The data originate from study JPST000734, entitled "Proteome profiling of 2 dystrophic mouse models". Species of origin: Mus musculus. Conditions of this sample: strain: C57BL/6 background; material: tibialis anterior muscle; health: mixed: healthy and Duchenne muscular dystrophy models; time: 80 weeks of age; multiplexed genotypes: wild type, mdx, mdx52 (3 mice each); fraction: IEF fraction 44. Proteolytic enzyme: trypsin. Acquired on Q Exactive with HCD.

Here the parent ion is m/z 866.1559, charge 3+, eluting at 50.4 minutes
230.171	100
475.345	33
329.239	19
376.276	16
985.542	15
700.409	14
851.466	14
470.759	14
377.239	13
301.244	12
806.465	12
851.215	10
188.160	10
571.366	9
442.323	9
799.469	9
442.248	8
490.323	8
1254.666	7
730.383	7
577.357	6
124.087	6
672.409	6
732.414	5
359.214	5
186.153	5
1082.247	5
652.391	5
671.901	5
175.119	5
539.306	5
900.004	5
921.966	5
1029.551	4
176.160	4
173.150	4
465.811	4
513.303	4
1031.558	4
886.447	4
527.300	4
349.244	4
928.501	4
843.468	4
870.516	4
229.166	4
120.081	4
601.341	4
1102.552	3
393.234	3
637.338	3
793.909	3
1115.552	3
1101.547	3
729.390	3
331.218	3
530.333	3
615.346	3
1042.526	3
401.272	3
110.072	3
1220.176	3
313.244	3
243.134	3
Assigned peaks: y1 +K[+229.1629] at 376.276 | y2 +M[+31.9898] at 539.306 | y3 +L at 652.391 | y5 +EF at 928.501 | y6 +T at 1029.551 | y8 +PQ at 1254.666 | y9 2+ +K[+229.1629] at 806.465 | b1 +[+229.1629]-V at 329.239 | b2 +L at 442.323 | b3 +E at 571.366 | b4 +E at 700.409 | b6 +VA at 870.516 | b7 +D at 985.542 | b8 2+ +K[+229.1629] at 671.901 | a1 at 301.244 | imm F at 120.081 | tag ion at 230.171 | b8 2+ M+1 at 672.409
Matches:
1. [+229.1629]-VLEEVADK[+229.1629]PQTEFLM[+31.9898]K[+229.1629] | 0.90
Mods: a TMT 6/10/11-plex tag on the N-terminus, a TMT 6/10/11-plex tag on K8, dioxidation on M15 and a TMT 6/10/11-plex tag on K16
Elemental formula: C108[13C]12H197N22[15N]3O35S
Monoisotopic mass: 2595.4438 Da
Cleavages seen: 12 of 15
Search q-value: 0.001
Protein match: Tripartite motif-containing protein 72 (Trim72, Q1XH17)
Protein's organism: Mus musculus
Order not fixed by the main ion series: V5-A6, P9-Q10, E12-F13